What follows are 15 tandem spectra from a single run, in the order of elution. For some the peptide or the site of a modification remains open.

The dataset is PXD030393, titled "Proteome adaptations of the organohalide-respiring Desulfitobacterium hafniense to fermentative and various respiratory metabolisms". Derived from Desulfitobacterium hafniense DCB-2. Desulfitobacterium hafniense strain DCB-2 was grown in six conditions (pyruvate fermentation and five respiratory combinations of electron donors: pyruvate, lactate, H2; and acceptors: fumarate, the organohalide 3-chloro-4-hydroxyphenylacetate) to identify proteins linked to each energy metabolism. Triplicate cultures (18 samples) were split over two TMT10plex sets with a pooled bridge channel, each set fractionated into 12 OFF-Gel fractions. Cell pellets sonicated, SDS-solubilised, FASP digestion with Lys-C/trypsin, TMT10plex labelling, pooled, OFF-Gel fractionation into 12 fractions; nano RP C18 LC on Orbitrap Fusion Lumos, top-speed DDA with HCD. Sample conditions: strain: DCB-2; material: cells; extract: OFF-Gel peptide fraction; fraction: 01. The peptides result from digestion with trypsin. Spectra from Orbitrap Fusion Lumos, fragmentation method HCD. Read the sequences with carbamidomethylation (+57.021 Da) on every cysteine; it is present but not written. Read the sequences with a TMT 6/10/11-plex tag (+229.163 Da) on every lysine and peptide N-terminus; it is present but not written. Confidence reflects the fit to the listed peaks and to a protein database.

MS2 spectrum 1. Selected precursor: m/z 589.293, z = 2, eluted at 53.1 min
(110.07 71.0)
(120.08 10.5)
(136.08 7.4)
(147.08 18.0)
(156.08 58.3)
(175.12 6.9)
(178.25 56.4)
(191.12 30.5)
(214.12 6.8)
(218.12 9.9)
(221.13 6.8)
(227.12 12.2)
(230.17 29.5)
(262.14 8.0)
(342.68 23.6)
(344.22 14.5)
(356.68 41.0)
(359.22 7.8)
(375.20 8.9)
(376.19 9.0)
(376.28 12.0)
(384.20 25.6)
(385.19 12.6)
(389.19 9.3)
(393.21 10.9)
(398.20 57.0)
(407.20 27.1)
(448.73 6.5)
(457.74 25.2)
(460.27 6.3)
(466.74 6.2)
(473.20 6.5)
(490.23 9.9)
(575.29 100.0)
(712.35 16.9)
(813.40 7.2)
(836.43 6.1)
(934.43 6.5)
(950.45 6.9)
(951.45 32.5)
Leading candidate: ETDHTFAQ, 99%
Mods: only the fixed ones; Theoretical neutral mass: 1176.5614 Da; Neutral mass: 1176.571 Da
Fragment ions: 575.29 is b3, 110.07 is imm H, 398.20 is b5-H2O^2, 356.68 is b4^2, 230.17 is whole tag, 407.20 is b5^2, 147.08 is y1, 712.35 is b4, 120.08 is imm F, 218.12 is y2, 359.22 is b1, 813.40 is b5, 460.27 is b2

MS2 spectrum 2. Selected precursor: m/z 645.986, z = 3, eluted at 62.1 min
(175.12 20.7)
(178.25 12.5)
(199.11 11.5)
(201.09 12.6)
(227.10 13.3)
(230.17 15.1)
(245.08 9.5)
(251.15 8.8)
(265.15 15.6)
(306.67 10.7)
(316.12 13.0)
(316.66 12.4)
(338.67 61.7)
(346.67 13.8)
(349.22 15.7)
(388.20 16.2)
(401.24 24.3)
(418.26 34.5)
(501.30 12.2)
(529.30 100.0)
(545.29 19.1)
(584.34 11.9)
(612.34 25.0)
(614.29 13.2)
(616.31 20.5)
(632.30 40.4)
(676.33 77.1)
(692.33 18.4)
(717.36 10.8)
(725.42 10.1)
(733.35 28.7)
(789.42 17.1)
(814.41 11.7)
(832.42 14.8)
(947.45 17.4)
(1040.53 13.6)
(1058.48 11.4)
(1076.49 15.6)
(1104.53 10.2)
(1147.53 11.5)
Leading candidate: GNQM[Oxidation]IAEDVTP[Oxidation]EQSR, 65%
Neutral mass: 1934.936 Da
Fragment ions: 529.30 is b3, 676.33 is b4, 632.30 is y5, 733.35 is y6, 612.34 is b4-CH4SO, 401.24 is b2, 175.12 is y1, 947.45 is y8, 789.42 is b5, 1076.49 is y9, 230.17 is whole tag, 832.42 is y7, 1040.53 is b8-CH4SO, 614.29 is y5-H2O, 316.12 is internal AED, 201.09 is internal AE, 316.66 is y5^2, 501.30 is a3, 814.41 is y7-H2O, 1147.53 is y10, 1058.48 is y9-H2O, 1104.53 is b8, 725.42 is b5-CH4SO, 245.08 is internal ED

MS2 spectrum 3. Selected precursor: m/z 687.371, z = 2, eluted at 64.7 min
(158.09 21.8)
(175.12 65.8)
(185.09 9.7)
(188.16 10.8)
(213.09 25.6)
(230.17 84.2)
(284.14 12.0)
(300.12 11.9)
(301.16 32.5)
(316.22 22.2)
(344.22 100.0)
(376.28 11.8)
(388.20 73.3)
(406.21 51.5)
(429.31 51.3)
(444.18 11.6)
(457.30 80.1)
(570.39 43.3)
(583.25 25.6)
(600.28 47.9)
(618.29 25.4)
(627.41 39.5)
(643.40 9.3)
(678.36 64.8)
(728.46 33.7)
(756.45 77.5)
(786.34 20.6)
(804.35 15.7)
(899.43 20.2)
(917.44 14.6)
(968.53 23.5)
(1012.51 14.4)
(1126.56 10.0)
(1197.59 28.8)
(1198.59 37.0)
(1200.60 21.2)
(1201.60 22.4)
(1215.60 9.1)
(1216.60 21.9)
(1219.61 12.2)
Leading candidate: unidentified
Neutral mass: 1372.727 Da

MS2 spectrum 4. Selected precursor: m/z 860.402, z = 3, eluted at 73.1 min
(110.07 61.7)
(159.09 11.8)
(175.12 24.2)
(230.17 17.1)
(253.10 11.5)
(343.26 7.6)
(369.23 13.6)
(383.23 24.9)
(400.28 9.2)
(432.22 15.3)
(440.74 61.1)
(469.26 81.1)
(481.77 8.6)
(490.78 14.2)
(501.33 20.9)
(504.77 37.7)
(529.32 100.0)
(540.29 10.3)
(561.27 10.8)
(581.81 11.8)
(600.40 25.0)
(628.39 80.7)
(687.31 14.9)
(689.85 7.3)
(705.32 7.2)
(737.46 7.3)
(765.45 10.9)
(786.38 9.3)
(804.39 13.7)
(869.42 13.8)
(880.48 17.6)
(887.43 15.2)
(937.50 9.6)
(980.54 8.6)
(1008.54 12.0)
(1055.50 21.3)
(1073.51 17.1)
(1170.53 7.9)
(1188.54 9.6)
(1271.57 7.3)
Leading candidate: IGEVHDGAATM[Oxidation]DWM[Dioxidation]VQEQER, 65% / IGEVHDGAATM[Oxidation]DW[Dioxidation]MVQEQER, 15% / IGEVHDGAATMDW[Oxidation]M[Dioxidation]VQEQER, 5%
The site of the modification is ambiguous.
Neutral mass: 2578.184 Da
Fragment ions (best match): 529.32 is b3, 469.26 is b7^2, 628.39 is b4, 110.07 is imm H, 440.74 is b6^2, 504.77 is b8^2, 600.40 is a4, 383.23 is b5^2, 175.12 is y1, 501.33 is a3, 880.48 is b6, 230.17 is whole tag, 432.22 is y3, 1008.54 is b8, 159.09 is imm W, 581.81 is b10-H2O^2, 253.10 is internal HD, 765.45 is b5, 561.27 is y4, 540.29 is b9^2, 937.50 is b7, 400.28 is b2, 980.54 is a8, 343.26 is b1, 737.46 is a5

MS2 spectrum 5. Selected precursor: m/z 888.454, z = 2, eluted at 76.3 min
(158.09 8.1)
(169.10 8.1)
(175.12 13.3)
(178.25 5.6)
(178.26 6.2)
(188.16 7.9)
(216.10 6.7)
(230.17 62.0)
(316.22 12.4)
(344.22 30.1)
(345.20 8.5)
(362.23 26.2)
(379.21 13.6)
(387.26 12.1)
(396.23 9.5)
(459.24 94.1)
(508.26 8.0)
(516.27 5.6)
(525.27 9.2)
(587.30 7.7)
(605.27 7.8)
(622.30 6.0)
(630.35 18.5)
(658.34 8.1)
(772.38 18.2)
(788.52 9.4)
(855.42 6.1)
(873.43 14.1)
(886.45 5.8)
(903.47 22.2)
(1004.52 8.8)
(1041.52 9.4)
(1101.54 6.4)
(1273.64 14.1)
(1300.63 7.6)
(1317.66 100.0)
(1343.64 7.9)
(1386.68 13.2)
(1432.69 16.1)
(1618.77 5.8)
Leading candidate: NN[Deamidated]GAANTPALNEFGR, 99%
Mods: deamidation on N2; Theoretical neutral mass: 1774.8801 Da; Neutral mass: 1774.893 Da
Fragment ions: 1317.66 is y13, 459.24 is b2, 230.17 is whole tag, 344.22 is b1, 903.47 is y8, 630.35 is a5, 772.38 is b6, 1432.69 is y14, 873.43 is b7, 379.21 is y3, 175.12 is y1, 316.22 is a1, 396.23 is internal PALN, 1041.52 is b9, 525.27 is internal PALNE, 1004.52 is y9, 658.34 is b5, 169.10 is internal PA, 158.09 is y1-NH3, 508.26 is y4, 605.27 is y5-NH3, 587.30 is b4, 1300.63 is y13-NH3, 216.10 is internal NT, 1101.54 is y10-NH3, 855.42 is b7-H2O, 622.30 is y5, 886.45 is y8-NH3, 516.27 is b3

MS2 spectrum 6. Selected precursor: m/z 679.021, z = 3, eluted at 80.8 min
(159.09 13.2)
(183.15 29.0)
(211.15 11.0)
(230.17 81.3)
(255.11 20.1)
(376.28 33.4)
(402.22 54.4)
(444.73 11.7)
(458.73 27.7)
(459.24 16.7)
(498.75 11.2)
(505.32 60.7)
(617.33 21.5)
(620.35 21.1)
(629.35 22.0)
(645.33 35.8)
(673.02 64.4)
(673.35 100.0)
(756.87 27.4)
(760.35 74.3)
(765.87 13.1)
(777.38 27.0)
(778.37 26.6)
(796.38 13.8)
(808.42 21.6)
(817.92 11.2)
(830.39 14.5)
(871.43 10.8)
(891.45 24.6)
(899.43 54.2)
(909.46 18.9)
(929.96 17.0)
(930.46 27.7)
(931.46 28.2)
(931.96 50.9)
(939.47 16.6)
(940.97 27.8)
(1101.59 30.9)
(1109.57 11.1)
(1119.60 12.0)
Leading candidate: no peptide assigned
Neutral mass: 2034.041 Da

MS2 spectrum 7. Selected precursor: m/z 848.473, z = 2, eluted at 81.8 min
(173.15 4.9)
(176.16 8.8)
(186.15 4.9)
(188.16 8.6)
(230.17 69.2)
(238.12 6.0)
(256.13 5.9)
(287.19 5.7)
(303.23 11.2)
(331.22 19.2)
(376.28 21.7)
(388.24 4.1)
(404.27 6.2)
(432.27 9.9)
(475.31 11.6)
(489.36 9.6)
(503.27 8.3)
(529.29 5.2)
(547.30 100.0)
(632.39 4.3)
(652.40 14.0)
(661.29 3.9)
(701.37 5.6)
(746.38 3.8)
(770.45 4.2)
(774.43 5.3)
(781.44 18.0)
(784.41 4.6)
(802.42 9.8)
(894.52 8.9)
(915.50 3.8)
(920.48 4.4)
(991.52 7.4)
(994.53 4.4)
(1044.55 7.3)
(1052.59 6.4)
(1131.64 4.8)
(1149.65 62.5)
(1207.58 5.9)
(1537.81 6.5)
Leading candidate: TTDPGTIEM[Dioxidation]LK, 90%
Mods: dioxidation on M9; Theoretical neutral mass: 1694.9166 Da; Neutral mass: 1694.931 Da
Fragment ions: 547.30 is b3, 230.17 is whole tag, 1149.65 is y8, 376.28 is y1, 331.22 is b1, 781.44 is y4, 652.40 is y3, 303.23 is a1, 432.27 is b2, 802.42 is b6, 489.36 is y2, 894.52 is y5, 1044.55 is b8, 1052.59 is y7, 404.27 is a2, 238.12 is internal PGT-H2O, 1207.58 is b9, 256.13 is internal PGT, 701.37 is b5, 774.43 is a6, 529.29 is b3-H2O, 1131.64 is y8-H2O, 784.41 is b6-H2O, 661.29 is internal PGTIEM[Dioxidation], 915.50 is b7

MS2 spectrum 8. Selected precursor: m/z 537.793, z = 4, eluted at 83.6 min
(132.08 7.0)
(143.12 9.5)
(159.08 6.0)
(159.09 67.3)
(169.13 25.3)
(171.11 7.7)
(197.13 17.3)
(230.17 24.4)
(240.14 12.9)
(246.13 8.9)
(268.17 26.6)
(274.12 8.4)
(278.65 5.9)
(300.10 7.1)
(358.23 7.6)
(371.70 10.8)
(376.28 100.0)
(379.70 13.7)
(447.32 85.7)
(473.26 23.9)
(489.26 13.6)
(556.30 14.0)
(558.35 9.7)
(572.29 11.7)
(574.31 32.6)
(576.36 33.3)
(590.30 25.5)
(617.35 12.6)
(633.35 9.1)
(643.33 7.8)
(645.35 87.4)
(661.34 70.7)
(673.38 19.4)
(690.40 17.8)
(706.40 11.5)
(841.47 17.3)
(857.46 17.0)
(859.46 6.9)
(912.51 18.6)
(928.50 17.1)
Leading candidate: QDTAP[Oxidation]VAVSASWNEAK, 25% / QDTAPVAVSASW[Oxidation]NEAK, 10%
The site of the modification is ambiguous.
Neutral mass: 2147.143 Da
Fragment ions (best match): 376.28 is y1, 645.35 is b4, 447.32 is y2, 159.09 is imm W, 576.36 is y3, 574.31 is b3, 230.17 is whole tag, 473.26 is b2, 673.38 is y4-NH3, 690.40 is y4, 928.50 is b7, 857.46 is b6, 556.30 is b3-H2O, 617.35 is a4, 558.35 is y3-H2O, 143.12 is internal VA-CO, 246.13 is internal SW-CO, 274.12 is internal SW, 171.11 is internal VA, 358.23 is b1, 859.46 is y5-NH3, 159.08 is internal SA

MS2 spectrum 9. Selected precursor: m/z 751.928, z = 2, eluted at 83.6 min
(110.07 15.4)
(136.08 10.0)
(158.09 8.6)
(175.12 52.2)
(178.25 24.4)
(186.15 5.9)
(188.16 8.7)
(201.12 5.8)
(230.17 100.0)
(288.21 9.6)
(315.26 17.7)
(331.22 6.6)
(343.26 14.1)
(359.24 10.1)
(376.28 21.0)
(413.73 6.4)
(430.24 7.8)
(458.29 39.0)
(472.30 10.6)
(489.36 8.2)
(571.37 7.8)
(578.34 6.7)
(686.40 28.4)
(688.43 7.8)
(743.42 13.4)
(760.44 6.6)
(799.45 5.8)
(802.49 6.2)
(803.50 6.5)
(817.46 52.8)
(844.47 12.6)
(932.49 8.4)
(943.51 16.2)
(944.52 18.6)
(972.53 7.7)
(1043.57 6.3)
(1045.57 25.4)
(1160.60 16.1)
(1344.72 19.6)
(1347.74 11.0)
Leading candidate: LDIN[Deamidated]GTQATALR, 99%
Mods: deamidation on N4; Theoretical neutral mass: 1501.8303 Da; Neutral mass: 1501.841 Da
Fragment ions: 230.17 is whole tag, 817.46 is y8, 175.12 is y1, 458.29 is b2, 686.40 is b4, 1045.57 is y10, 315.26 is a1, 1160.60 is y11, 343.26 is b1, 743.42 is b5, 844.47 is b6, 359.24 is y3, 288.21 is y2, 158.09 is y1-NH3, 932.49 is y9, 571.37 is b3, 972.53 is b7, 760.44 is y7, 1043.57 is b8, 799.45 is y8-H2O

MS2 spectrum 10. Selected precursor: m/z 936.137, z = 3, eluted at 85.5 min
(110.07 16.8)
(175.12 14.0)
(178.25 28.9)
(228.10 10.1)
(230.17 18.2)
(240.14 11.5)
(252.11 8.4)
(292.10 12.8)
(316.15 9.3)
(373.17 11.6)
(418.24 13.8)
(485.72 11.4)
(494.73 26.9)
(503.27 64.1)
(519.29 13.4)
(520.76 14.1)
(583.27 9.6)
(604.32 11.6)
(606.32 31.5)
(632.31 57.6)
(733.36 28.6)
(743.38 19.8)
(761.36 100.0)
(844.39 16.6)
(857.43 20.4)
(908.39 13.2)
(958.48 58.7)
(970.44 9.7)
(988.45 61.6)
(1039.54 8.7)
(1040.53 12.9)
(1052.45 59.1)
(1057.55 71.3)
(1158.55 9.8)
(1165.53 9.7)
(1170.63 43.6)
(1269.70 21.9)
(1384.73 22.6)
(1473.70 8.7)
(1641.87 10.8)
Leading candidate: GTDEEM[Dioxidation]QIGSLDVIVTNHSTGVSR, 90%
Mods: dioxidation on M6; Theoretical neutral mass: 2805.3654 Da; Neutral mass: 2805.389 Da
Fragment ions: 761.36 is b5, 1057.55 is y10, 503.27 is b3, 1052.45 is b7, 958.48 is y9, 632.31 is b4, 1170.63 is y11, 606.32 is y6, 733.36 is a5, 1384.73 is y13, 1269.70 is y12, 857.43 is y8, 743.38 is y7, 230.17 is whole tag, 110.07 is imm H, 520.76 is y10-NH3^2, 175.12 is y1, 418.24 is y4, 519.29 is y5, 1040.53 is y10-NH3, 292.10 is internal M[Dioxidation]Q, 604.32 is a4, 373.17 is internal GSLD, 1641.87 is y16, 1165.53 is b8, 316.15 is internal SLD, 1039.54 is y10-H2O, 252.11 is internal NH

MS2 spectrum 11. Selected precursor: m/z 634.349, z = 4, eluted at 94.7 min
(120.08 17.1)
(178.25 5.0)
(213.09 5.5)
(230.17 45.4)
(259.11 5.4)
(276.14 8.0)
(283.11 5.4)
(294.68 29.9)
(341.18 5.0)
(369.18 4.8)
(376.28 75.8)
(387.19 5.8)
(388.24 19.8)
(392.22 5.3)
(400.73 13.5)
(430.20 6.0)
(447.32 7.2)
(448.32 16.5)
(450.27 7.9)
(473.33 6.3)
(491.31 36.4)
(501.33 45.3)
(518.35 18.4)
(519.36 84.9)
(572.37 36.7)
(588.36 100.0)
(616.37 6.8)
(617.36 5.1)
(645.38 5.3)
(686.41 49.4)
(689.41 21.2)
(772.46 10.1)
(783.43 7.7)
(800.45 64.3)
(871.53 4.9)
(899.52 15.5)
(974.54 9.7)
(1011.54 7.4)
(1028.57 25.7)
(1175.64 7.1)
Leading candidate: SALANNVEFQTGVGDITPDK, 99%
Mods: only the fixed ones; Theoretical neutral mass: 2533.3430 Da; Neutral mass: 2533.367 Da
Fragment ions: 588.36 is y3, 376.28 is y1, 800.45 is b6, 686.41 is b5, 230.17 is whole tag, 501.33 is b3, 572.37 is b4, 491.31 is y2, 294.68 is y3^2, 1028.57 is b8, 689.41 is y4, 388.24 is b2, 120.08 is imm F, 899.52 is b7, 772.46 is a6, 974.54 is y7, 276.14 is internal FQ, 783.43 is b6-NH3, 1011.54 is b8-NH3, 1175.64 is b9, 473.33 is a3, 387.19 is internal GDIT, 213.09 is internal PD, 871.53 is a7

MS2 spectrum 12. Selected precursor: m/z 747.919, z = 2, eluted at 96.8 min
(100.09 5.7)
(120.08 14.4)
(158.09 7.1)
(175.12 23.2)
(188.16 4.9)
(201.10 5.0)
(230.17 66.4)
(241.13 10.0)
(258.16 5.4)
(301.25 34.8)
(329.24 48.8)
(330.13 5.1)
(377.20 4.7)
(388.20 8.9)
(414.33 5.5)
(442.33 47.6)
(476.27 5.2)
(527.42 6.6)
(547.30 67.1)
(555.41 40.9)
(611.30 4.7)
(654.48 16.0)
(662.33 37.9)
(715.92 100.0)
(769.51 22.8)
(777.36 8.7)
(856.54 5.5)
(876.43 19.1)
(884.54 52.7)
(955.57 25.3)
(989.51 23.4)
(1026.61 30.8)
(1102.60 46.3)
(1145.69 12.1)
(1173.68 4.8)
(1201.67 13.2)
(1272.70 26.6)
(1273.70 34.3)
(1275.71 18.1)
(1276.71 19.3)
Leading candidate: VLIVDDAAFM[Oxidation]R, 99%
Mods: oxidation on M10; Theoretical neutral mass: 1493.8115 Da; Neutral mass: 1493.823 Da
Fragment ions: 715.92 is precursor-CH4SO^2, 547.30 is y5-CH4SO, 230.17 is whole tag, 884.54 is b6, 329.24 is b1, 442.33 is b2, 1102.60 is y10-CH4SO, 555.41 is b3, 662.33 is y6-CH4SO, 301.25 is a1, 1026.61 is b8, 955.57 is b7, 989.51 is y9-CH4SO, 175.12 is y1, 769.51 is b5, 876.43 is y8-CH4SO, 654.48 is b4, 120.08 is imm F, 1145.69 is a9, 777.36 is y7-CH4SO, 158.09 is y1-NH3, 527.42 is a3, 414.33 is a2, 856.54 is a6, 258.16 is y2-CH4SO, 476.27 is y4-CH4SO, 330.13 is internal VDD, 1173.68 is b9, 611.30 is y5

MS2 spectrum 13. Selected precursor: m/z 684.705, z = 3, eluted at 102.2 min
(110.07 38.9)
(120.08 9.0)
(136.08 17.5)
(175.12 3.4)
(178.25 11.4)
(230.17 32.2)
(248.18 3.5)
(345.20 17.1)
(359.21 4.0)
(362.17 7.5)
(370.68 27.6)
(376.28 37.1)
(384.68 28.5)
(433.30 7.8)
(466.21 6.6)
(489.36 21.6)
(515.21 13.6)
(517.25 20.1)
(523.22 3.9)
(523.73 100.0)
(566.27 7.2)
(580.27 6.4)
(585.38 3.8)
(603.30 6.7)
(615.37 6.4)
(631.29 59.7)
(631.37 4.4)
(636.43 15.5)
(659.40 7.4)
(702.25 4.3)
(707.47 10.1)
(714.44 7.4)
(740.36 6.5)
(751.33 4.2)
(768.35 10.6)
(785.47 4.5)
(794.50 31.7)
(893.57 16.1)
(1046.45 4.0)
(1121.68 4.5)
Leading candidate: N[Deamidated]GDNHYDIVSAFIK, 99%
Mods: deamidation on N1; Theoretical neutral mass: 2051.0730 Da; Neutral mass: 2051.093 Da
Fragment ions: 523.73 is b7^2, 631.29 is b4, 110.07 is imm H, 376.28 is y1, 230.17 is whole tag, 794.50 is y5, 384.68 is b5^2, 489.36 is y2, 517.25 is b3, 136.08 is imm Y, 345.20 is b1, 893.57 is y6, 636.43 is y3, 515.21 is b7-NH3^2, 768.35 is b5, 707.47 is y4, 120.08 is imm F, 603.30 is a4, 466.21 is b6^2, 740.36 is a5, 580.27 is b8^2, 1121.68 is y8, 751.33 is b5-NH3, 1046.45 is b7

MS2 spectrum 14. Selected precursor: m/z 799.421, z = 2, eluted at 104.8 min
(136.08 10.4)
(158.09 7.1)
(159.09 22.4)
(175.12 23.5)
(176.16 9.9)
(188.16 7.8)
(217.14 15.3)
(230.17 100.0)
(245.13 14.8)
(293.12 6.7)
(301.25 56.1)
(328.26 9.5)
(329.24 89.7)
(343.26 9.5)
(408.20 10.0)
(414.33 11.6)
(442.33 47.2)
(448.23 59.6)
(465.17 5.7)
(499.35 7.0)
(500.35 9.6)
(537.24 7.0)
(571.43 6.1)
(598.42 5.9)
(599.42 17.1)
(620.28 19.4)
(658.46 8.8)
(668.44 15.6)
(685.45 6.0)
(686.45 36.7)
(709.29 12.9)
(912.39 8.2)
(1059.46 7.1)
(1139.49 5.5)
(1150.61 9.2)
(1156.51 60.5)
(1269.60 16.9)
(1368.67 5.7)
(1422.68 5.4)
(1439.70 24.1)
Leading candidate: VIPFYEGDWSR, 99%
Mods: only the fixed ones; Theoretical neutral mass: 1596.8139 Da; Neutral mass: 1596.827 Da
Fragment ions: 230.17 is whole tag, 329.24 is b1, 1156.51 is y9, 448.23 is y3, 301.25 is a1, 442.33 is b2, 686.45 is b4, 175.12 is y1, 159.09 is imm W, 620.28 is y5, 1269.60 is y10, 668.44 is b4-H2O, 245.13 is y2-NH3, 709.29 is internal PFYEGD, 414.33 is a2, 136.08 is imm Y, 408.20 is internal PFY, 1150.61 is b8, 658.46 is a4, 912.39 is y7, 158.09 is y1-NH3, 1059.46 is y8, 537.24 is internal PFYE, 293.12 is internal YE, 465.17 is internal YEGD, 1139.49 is y9-NH3

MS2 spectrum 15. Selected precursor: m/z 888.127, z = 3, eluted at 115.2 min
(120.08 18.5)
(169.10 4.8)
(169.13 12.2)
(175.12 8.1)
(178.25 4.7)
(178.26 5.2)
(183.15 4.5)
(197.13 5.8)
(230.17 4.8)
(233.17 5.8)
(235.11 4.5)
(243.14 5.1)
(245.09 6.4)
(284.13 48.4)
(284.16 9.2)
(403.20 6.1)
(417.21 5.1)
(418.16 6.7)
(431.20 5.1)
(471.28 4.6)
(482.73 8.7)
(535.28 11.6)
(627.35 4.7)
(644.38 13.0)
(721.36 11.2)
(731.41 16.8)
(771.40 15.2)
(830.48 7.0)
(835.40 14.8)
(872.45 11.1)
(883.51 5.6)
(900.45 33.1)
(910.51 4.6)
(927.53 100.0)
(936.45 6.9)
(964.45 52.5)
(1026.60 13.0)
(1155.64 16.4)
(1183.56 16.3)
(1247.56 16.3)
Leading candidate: M[Oxidation]GTWNEPADFLEVPVSPITGTR, 98%
Mods: oxidation on M1; Theoretical neutral mass: 2661.3311 Da; Neutral mass: 2661.359 Da
Fragment ions: 927.53 is y9, 964.45 is b6, 284.13 is internal PAD, 900.45 is b6-CH4SO, 120.08 is imm F, 731.41 is y7, 1155.64 is y11, 1183.56 is b9-CH4SO, 1247.56 is b9, 771.40 is b5-CH4SO, 835.40 is b5, 644.38 is y6, 1026.60 is y10, 169.13 is internal VP-CO, 535.28 is b3, 721.36 is b4, 284.16 is internal PVS, 175.12 is y1, 830.48 is y8, 936.45 is a6, 197.13 is internal VP, 417.21 is y4-NH3, 243.14 is internal LE, 431.20 is internal PADF, 169.10 is internal PA, 230.17 is whole tag, 627.35 is y6-NH3, 471.28 is b3-CH4SO, 910.51 is y9-NH3